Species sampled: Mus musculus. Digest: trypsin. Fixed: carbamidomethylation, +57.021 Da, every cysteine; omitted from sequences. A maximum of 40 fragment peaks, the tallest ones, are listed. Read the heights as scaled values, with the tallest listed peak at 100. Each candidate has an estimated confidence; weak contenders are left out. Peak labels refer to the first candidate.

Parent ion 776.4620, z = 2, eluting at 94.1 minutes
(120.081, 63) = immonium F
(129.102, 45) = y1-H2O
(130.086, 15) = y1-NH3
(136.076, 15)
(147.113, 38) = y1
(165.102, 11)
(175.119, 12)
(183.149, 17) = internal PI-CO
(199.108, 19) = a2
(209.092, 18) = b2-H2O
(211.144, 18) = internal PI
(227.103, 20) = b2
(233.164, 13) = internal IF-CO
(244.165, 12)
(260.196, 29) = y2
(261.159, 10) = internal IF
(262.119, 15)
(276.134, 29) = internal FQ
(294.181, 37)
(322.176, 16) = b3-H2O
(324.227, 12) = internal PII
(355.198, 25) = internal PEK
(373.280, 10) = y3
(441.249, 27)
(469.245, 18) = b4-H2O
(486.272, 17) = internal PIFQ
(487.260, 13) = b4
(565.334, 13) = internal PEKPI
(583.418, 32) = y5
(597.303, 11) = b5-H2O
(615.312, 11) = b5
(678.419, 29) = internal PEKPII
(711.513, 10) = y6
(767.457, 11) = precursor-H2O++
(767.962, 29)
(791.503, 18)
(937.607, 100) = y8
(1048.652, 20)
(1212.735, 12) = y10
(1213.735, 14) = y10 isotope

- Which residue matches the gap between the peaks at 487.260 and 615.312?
  Observed difference: 128.052. Matching residue: glutamine (Q). Residue mass: 128.059.

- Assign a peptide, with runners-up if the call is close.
  EPIFQPEKPIILK
Match probability: 0.99

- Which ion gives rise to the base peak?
  m/z 937.607 represents y8, namely the last 8 residues (PEKPIILK), charge 1+.